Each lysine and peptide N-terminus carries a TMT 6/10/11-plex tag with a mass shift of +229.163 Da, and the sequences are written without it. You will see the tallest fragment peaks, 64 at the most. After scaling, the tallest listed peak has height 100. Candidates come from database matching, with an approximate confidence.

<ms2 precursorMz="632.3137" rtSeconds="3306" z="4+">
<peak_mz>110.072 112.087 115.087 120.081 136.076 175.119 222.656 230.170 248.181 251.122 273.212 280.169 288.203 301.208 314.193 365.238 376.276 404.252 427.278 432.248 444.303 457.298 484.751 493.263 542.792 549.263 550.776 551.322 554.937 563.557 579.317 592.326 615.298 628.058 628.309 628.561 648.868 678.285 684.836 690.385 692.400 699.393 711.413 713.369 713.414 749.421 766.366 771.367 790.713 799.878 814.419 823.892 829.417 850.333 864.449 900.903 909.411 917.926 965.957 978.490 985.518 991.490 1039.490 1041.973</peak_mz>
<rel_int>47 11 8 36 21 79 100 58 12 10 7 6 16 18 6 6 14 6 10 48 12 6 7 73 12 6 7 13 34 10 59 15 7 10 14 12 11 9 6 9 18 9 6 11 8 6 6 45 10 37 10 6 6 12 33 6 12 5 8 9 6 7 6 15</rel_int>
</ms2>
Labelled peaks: 175.12 y1, 444.30 y3, 222.66 y3++, 280.17 y4++, 985.52 y9, 493.26 y9++, 550.78 y10++, 615.30 y11++, 554.94 y14+++, 917.93 y16++, 301.21 b1, 432.25 b2, 579.32 b3, 692.40 b4, 749.42 b5, 864.45 b6, 978.49 b7, 771.37 b11++, 799.88 b12++, 1041.97 b17++, 314.19 y2-NH3, 427.28 y3-NH3, 713.37 y6-NH3, 814.42 y7-NH3, 484.75 y9-NH3++, 684.84 y12-NH3++, 766.37 y13-NH3++, 909.41 y16-NH3++, 965.96 y17-NH3++, 1039.49 y18-NH3++, 273.21 a1, 404.25 a2, 551.32 a3, 628.06 parent-NH3++++, 112.09 R-NH3 immonium, 120.08 F immonium, 136.08 Y immonium, 230.17 intact tag, 628.31 parent-NH3++++ isotope, 628.56 parent-NH3++++ 2nd isotope
Peptide call: AMFLGDNYREDGPTGNDIRR
How sure: 99%
Modifications: only the fixed ones; Chemical formula: C104[13C]4H169N32[15N]O35S; Theoretical neutral mass: 2525.2284 Da; Share of listed intensity explained: 77%; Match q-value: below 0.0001; Organism: Equus caballus; Precursor neutral mass: 2525.226 Da

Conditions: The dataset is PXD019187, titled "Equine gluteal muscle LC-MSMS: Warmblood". Species: Equus caballus. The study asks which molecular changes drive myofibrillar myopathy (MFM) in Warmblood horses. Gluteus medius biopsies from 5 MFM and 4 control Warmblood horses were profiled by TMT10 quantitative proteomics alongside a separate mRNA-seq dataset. Sample details: strain: Warmblood; material: gluteus medius muscle; mixed groups: myofibrillar myopathy and control horses in one TMT10 set; extract: RIPA buffer protein extract, tryptic peptides. For digestion, trypsin was used. MS used: Q Exactive HF.